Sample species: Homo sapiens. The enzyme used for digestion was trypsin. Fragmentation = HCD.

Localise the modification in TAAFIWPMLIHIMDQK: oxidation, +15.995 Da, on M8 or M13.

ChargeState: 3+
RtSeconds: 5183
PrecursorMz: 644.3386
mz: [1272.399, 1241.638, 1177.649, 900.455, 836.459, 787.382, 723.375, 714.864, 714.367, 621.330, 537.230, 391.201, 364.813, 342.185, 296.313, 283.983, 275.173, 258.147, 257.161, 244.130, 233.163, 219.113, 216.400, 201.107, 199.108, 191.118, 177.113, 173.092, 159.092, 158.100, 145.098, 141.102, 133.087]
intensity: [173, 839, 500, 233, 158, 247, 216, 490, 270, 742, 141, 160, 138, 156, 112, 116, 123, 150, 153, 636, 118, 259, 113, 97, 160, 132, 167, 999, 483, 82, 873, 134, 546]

With the modification on M13 there is a fit to y4 at 537.230, y6 at 787.382 and y7 at 900.455; with it on M8 there is not. Assigned site M13: TAAFIWPMLIHIM[Oxidation]DQK.

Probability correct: 99%
Ions assigned: 275.173 [y2], 537.230 [y4], 787.382 [y6], 900.455 [y7], 1241.638 [y10], 621.330 [y10++], 714.367 [y11++], 173.092 [b2], 244.130 [b3], 391.201 [b4], 257.161 [y2-H2O], 258.147 [y2-NH3], 1177.649 [y10-CH4SO], 145.098 [a2], 191.118 [internal AF-CO], 219.113 [internal AF], 342.185 [internal PML], 159.092 [Imm-W]